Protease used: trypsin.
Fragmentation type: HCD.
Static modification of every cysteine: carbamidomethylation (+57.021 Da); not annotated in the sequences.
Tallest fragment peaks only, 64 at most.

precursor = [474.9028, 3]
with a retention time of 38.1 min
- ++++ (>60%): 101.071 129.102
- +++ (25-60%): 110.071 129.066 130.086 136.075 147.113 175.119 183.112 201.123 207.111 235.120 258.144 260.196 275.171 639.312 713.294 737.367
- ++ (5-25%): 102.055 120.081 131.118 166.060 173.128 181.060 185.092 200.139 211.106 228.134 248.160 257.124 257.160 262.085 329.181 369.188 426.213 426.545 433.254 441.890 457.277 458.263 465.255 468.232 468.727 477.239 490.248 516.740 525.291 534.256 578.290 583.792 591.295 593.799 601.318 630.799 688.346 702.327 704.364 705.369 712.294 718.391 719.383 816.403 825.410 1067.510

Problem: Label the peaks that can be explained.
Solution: a(2) 101.071, y(1)-H2O 129.102, imm. Y 136.075, y(1) 147.113, b(2) 129.066, y(1)-NH3 130.086, y(2)-H2O 258.144, y(10)-NH3^2 639.312, y(8)^2 534.256, y(9)^2 583.792, y(6) 825.410, imm. E 102.055, y(3)-H2O^2 211.106, b(3) 257.124, y(8) 1067.510, y(7)-NH3^2 468.727, y(7)^2 477.239, y(4)-NH3 578.290, y(7)-H2O^2 468.232

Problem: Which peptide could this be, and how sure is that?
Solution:
1. GAQVNQTERYEK [0.99]